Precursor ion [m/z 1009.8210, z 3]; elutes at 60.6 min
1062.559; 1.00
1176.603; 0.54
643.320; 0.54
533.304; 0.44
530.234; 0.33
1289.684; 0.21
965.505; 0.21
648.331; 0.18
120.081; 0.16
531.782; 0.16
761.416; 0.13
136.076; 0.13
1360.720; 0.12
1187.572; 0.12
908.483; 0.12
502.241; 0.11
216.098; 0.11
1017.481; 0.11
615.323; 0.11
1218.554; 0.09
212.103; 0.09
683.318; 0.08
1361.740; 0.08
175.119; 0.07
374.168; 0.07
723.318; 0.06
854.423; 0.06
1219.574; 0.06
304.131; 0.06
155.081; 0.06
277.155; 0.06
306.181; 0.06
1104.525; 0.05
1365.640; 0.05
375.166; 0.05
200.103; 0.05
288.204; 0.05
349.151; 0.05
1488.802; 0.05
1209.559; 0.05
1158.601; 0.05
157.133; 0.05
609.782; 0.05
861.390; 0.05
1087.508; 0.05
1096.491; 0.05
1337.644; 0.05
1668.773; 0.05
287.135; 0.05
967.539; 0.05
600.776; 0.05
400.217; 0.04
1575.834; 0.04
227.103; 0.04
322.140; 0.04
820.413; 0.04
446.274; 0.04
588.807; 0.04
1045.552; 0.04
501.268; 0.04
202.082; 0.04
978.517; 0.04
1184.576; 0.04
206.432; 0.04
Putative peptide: SSFAHIPNYSNFSSQAINPGFLDSGTIR, 0.99
Molecular formula: C135H199N37O43
Monoisotopic mass: 3026.4522 Da
Mass error: -3.7 ppm
Order not fixed by the main ion series: S1-F3, A4-H5, P7-N8, S14-Q15, G25-T26
Peak identities:
imm. F 120.081
imm. Y 136.076
internal-PG 155.081
y(1) 175.119
internal-QA 200.103
internal-SN 202.082
internal-PN 212.103
internal-SQ 216.098
internal-SQA 287.135
y(2) 288.204
b(3)-H2O 304.131
b(3) 322.140
internal-SNF 349.151
internal-SSQA 374.168
b(4)-H2O 375.166
internal-SQAI 400.217
y(4) 446.274
a(5) 502.241
b(5) 530.234
y(10)^2+ 531.782
y(5) 533.304
y(11)^2+ 588.807
b(11)-H2O^2+ 600.776
b(11)^2+ 609.782
a(6) 615.323
b(6) 643.320
y(6) 648.331
b(12)^2+ 683.318
y(7) 761.416
b(8) 854.423
b(16)-NH3^2+ 861.390
y(8) 908.483
y(9) 965.505
b(9) 1017.481
y(10) 1062.559
b(10) 1104.525
y(11)-H2O 1158.601
y(11) 1176.603
y(22)-NH3^2+ 1184.576
b(11) 1218.554
y(12) 1289.684
y(13) 1360.720
b(12) 1365.640
y(15) 1575.834

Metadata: The biological source of the sample is Homo sapiens. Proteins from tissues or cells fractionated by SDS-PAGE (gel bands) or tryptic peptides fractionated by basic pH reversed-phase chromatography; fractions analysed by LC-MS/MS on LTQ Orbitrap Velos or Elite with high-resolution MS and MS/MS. Fragment ions were generated by HCD.